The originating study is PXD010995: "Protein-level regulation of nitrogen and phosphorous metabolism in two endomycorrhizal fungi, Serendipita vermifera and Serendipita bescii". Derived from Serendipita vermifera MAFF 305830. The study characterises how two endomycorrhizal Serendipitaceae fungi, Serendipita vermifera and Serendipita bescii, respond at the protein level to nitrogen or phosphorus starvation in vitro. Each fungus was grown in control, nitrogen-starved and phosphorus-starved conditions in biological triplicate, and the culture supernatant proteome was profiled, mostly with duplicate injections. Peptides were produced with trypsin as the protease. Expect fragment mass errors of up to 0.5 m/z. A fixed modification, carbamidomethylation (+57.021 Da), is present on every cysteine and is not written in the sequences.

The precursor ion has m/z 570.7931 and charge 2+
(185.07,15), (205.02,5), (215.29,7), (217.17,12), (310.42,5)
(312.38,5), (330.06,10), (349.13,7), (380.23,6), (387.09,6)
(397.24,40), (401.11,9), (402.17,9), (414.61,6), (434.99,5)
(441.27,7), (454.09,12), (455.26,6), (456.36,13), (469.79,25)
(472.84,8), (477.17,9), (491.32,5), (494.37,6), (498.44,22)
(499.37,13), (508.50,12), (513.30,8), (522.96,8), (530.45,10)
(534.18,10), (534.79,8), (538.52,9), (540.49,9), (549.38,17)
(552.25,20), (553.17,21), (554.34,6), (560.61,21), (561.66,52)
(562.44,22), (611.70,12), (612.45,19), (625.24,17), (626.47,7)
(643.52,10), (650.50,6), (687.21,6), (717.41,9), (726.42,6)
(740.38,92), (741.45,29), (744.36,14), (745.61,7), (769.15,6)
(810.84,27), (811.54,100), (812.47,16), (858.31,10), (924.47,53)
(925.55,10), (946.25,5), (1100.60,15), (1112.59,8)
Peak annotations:
310.42 → y2 +YK
397.24 → y3 +S
498.44 → y4 +T
740.38 → y6 +EL
811.54 → y7 +A
924.47 → y8 +L
217.17 → b2 +TD
330.06 → b3 +L
401.11 → b4 +A
530.45 → b5 +E
643.52 → b6 +L
744.36 → b7 +T
380.23 → y3-NH3
312.38 → b3-H2O
625.24 → b6-H2O
726.42 → b7-H2O
561.66 → parent-H2O++
741.45 → y6 isotope
812.47 → y7 isotope
925.55 → y8 isotope
Possible peptides:
1. TDLAELTSYK | 99%
Mass error: +0.5 ppm | Backbone bonds with an ion: 7 of 9 | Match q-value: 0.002 | Source protein: Peptide hydrolase (M408DRAFT_333314, A0A0C3AR25) | Species: Serendipita vermifera | Precursor neutral mass: 1139.572 Da | Stretches of unproven order: T1-D2, Y9-K10